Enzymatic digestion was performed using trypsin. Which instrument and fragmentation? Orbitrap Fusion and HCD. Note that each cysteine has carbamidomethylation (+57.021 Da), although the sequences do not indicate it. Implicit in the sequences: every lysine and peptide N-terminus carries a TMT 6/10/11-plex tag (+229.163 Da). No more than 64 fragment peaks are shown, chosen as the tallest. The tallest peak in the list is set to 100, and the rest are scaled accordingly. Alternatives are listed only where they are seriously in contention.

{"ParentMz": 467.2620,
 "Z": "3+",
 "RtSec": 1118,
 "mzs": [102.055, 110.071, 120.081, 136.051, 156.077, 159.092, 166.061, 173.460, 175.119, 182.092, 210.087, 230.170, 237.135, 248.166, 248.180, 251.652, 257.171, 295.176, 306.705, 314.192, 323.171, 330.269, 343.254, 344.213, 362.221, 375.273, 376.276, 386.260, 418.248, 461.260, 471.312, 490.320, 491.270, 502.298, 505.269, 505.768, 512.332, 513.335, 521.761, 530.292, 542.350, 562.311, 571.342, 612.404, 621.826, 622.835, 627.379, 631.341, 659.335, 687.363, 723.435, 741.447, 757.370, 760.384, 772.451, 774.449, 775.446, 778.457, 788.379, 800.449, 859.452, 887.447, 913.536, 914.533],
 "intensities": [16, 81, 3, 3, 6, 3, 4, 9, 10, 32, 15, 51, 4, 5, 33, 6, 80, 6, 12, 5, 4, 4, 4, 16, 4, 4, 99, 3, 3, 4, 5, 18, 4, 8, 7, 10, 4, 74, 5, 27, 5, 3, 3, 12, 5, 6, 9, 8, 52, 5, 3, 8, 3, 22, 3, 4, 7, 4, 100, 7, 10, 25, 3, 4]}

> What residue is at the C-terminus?
Lysine, written K.

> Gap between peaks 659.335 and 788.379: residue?
Gap 129.044: glutamate (E), residue mass 129.043.

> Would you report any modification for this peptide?
None.

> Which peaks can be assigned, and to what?
y1 at 376.276, y2 at 513.335, y2^2+ at 257.171, y3 at 612.404, y3^2+ at 306.705, y4 at 741.447, b1 at 344.213, b2 at 530.292, b3 at 659.335, b4 at 788.379, b5 at 887.447, y4-18 at 723.435, y4-18^2+ at 362.221, a2 at 502.298, a3 at 631.341, a4 at 760.384, a5 at 859.452, p-18^3+ at 461.260, int(VH) at 237.135, imm E at 102.055, imm H at 110.071, imm W at 159.092, tag ion at 230.170

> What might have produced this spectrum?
{"NWEEVHK": "firm"}

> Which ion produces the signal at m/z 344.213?
Ion: b1. m/z: 344.213. Corresponds to the first residue (N), charge 1+.